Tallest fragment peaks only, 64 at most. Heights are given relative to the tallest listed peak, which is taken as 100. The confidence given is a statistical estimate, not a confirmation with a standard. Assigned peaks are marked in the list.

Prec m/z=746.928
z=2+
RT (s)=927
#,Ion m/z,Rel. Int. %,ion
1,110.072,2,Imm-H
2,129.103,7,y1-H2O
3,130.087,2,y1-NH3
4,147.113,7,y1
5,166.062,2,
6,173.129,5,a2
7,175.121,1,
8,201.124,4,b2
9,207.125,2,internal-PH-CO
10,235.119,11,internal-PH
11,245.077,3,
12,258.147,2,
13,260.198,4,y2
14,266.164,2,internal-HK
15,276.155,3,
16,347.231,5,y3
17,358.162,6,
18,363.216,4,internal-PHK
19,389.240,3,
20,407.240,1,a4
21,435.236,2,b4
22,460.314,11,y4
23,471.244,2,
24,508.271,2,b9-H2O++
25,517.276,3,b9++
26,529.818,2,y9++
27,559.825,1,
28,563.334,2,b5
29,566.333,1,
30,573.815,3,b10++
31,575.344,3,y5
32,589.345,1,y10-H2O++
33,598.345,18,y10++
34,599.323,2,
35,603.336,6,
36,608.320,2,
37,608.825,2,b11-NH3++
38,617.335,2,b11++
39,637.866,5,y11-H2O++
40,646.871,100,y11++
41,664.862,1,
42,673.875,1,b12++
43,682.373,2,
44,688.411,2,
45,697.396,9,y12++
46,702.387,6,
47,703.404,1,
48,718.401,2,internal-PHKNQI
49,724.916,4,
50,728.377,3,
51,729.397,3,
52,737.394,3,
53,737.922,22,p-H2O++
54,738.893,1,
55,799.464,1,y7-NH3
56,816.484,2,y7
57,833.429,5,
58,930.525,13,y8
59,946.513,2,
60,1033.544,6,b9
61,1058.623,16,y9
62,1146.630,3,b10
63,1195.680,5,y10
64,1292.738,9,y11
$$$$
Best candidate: VTPHKNQIDLSLK
Probability: 0.99
Modified residues: none | Chemical formula: C66H113N19O20 | Monoisotopic mass: 1491.8409 Da | Backbone bonds with an ion: 11 of 12 | Source protein: Translation initiation factor 2 subunit alpha (aIF2 alpha, Q6LWK2) | Neutral mass: 1491.841 Da | Order not fixed by the main ion series: Q7-I8

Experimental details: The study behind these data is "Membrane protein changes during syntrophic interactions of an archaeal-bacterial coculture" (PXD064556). The study's record names Nitratidesulfovibrio vulgaris str. Hildenborough and Methanococcus maripaludis S2. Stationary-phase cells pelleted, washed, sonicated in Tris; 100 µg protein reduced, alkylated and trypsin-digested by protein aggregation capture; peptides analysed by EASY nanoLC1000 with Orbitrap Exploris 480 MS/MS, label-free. The sample: treatment: monoculture; material: whole cells; medium: CCMA medium, anaerobic, 37 °C; time: stationary phase. The proteins underwent trypsin digestion. The instrument in this experiment was Orbitrap Exploris 480; ions were fragmented by HCD.